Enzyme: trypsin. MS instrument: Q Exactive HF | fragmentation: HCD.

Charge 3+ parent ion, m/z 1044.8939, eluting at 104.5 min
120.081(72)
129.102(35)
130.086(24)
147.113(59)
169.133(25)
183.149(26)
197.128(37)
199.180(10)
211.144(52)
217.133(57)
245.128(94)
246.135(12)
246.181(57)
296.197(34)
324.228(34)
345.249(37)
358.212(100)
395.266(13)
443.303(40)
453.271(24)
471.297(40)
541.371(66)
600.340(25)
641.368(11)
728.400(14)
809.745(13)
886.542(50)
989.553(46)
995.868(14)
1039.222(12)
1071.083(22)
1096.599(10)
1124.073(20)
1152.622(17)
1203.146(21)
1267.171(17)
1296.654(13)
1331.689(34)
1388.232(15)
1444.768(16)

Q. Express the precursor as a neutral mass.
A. From (m/z − 1.00728) × 3 we get 3131.660 Da.

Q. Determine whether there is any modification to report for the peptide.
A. Modifications to report: none.

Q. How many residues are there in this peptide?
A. It contains 26 residues.

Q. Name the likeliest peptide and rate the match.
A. FPLIEQTYYPNHREMLTLPTFPVVVK
Match confidence: 0.99

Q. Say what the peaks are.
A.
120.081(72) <immonium F>
129.102(35) <y(1)-H2O>
130.086(24) <y(1)-NH3>
147.113(59) <y(1)>
169.133(25) <PV-CO internal>
183.149(26) <PL-CO internal>
197.128(37) <PV internal>
199.180(10) <?>
211.144(52) <PL internal>
217.133(57) <a(2)>
245.128(94) <b(2)>
246.135(12) <?>
246.181(57) <y(2)>
296.197(34) <PVV internal>
324.228(34) <PLI internal>
345.249(37) <y(3)>
358.212(100) <b(3)>
395.266(13) <PVVV internal>
443.303(40) <a(4)>
453.271(24) <PLIE internal>
471.297(40) <b(4)>
541.371(66) <y(5)>
600.340(25) <b(5)>
641.368(11) <PTFPVV internal>
728.400(14) <b(6)>
809.745(13) <?>
886.542(50) <y(8)>
989.553(46) <y(17)(2+)>
995.868(14) <y(25)(3+)>
1039.222(12) <p-NH3(3+)>
1071.083(22) <y(18)(2+)>
1096.599(10) <?>
1124.073(20) <b(18)(2+)>
1152.622(17) <y(19)(2+)>
1203.146(21) <y(20)(2+)>
1267.171(17) <y(21)(2+)>
1296.654(13) <b(21)(2+)>
1331.689(34) <y(22)(2+)>
1388.232(15) <y(23)(2+)>
1444.768(16) <y(24)(2+)>